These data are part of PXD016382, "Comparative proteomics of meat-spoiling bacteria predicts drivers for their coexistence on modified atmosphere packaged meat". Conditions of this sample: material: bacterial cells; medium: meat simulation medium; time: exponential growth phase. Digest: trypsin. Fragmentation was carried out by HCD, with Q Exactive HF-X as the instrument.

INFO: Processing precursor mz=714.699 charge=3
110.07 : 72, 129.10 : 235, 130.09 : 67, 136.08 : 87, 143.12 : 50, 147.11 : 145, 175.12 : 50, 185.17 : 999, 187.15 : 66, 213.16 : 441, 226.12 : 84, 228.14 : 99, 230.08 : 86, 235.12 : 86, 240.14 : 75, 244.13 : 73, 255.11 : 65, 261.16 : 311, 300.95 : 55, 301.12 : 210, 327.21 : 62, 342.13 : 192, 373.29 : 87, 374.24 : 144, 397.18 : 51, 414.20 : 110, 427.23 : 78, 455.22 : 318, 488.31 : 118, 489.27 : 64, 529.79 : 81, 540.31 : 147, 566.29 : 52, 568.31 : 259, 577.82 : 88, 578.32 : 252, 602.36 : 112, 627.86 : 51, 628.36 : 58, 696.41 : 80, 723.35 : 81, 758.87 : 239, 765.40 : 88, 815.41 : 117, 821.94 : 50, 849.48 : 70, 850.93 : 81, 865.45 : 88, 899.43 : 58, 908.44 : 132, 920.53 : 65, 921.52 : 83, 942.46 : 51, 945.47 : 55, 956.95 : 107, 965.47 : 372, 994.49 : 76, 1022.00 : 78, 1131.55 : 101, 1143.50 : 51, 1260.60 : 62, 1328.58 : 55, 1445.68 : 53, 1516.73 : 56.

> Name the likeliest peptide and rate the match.
* VLNS(fo)AIANAEHNYDLDINK - 0.90

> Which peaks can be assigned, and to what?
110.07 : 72 [imm. H], 129.10 : 235 [y1-H2O], 130.09 : 67 [y1-NH3], 136.08 : 87 [imm. Y], 143.12 : 50 [unknown], 147.11 : 145 [y1], 175.12 : 50 [unknown], 185.17 : 999 [a2], 187.15 : 66 [unknown], 213.16 : 441 [b2], 226.12 : 84 [unknown], 228.14 : 99 [internal LN], 230.08 : 86 [internal NS(fo)], 235.12 : 86 [unknown], 240.14 : 75 [unknown], 244.13 : 73 [y2-NH3], 255.11 : 65 [unknown], 261.16 : 311 [y2], 300.95 : 55 [unknown], 301.12 : 210 [internal NS(fo)A], 327.21 : 62 [b3], 342.13 : 192 [unknown], 373.29 : 87 [unknown], 374.24 : 144 [y3], 397.18 : 51 [unknown], 414.20 : 110 [internal LNS(fo)A], 427.23 : 78 [unknown], 455.22 : 318 [unknown], 488.31 : 118 [unknown], 489.27 : 64 [y4], 529.79 : 81 [unknown], 540.31 : 147 [unknown], 566.29 : 52 [y9²⁺], 568.31 : 259 [unknown], 577.82 : 88 [unknown], 578.32 : 252 [unknown], 602.36 : 112 [y5], 627.86 : 51 [unknown], 628.36 : 58 [unknown], 696.41 : 80 [unknown], 723.35 : 81 [y12²⁺], 758.87 : 239 [y13²⁺], 765.40 : 88 [unknown], 815.41 : 117 [y14²⁺], 821.94 : 50 [unknown], 849.48 : 70 [unknown], 850.93 : 81 [y15²⁺], 865.45 : 88 [b9-NH3], 899.43 : 58 [y16-H2O²⁺], 908.44 : 132 [y16²⁺], 920.53 : 65 [unknown], 921.52 : 83 [unknown], 942.46 : 51 [unknown], 945.47 : 55 [unknown], 956.95 : 107 [y17-NH3²⁺], 965.47 : 372 [y17²⁺], 994.49 : 76 [y8], 1022.00 : 78 [y18²⁺], 1131.55 : 101 [y9], 1143.50 : 51 [unknown], 1260.60 : 62 [y10], 1328.58 : 55 [unknown], 1445.68 : 53 [y12], 1516.73 : 56 [y13].